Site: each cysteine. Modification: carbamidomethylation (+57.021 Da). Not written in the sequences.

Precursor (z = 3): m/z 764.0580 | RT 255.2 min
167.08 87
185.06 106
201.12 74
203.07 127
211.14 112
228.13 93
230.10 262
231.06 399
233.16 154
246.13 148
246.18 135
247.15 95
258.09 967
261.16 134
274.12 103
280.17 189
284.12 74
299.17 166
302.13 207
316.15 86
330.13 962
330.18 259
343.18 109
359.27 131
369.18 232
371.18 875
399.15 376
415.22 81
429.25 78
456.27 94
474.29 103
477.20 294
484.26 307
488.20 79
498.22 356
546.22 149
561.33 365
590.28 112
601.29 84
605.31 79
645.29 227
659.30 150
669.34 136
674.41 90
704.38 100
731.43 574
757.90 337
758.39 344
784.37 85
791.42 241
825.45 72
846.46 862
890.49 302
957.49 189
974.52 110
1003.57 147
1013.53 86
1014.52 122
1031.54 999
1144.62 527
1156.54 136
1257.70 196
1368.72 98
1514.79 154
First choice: DDVFLSVPCILGQN[Deamidated]GISDLVK (high)
PTMs: deamidation on N14; Chemical formula: C101H164N24O34S; Calculated mass: 2289.1563 Da; Matched intensity: 74%; Backbone bonds with an ion: 16 of 20; Species: Homo sapiens
Peak identities: 246.18 is y2; 359.27 is y3; 474.29 is y4; 561.33 is y5; 674.41 is y6; 731.43 is y7; 846.46 is y8; 974.52 is y9; 1031.54 is y10; 1144.62 is y11; 1257.70 is y12; 1514.79 is y14; 757.90 is y14²⁺; 231.06 is b2; 330.13 is b3; 477.20 is b4; 590.28 is b5; 415.22 is y8-NH3²⁺; 957.49 is y9-NH3; 1013.53 is y10-H2O; 1014.52 is y10-NH3; 659.30 is b6-H2O; 203.07 is a2; 302.13 is a3; 758.39 is precursor-NH3³⁺; 201.12 is internal-LS; 230.10 is internal-PC-CO; 233.16 is internal-FL-CO; 246.13 is internal-CI-CO; 247.15 is internal-VF; 258.09 is internal-PC; 261.16 is internal-FL; 274.12 is internal-CI; 299.17 is internal-LGQ; 316.15 is internal-ISD; 371.18 is internal-PCI; 484.26 is internal-PCIL; 669.34 is internal-PCILGQ

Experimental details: The specimen is from Homo sapiens. Recorded for this sample: material: colon mucosa biopsy (sigmoid); clinical group: healthy control; method: nanoLC C18, Q Exactive Plus, positive DDA, label-free. Proteolysis was carried out with trypsin. The method of fragmentation was HCD.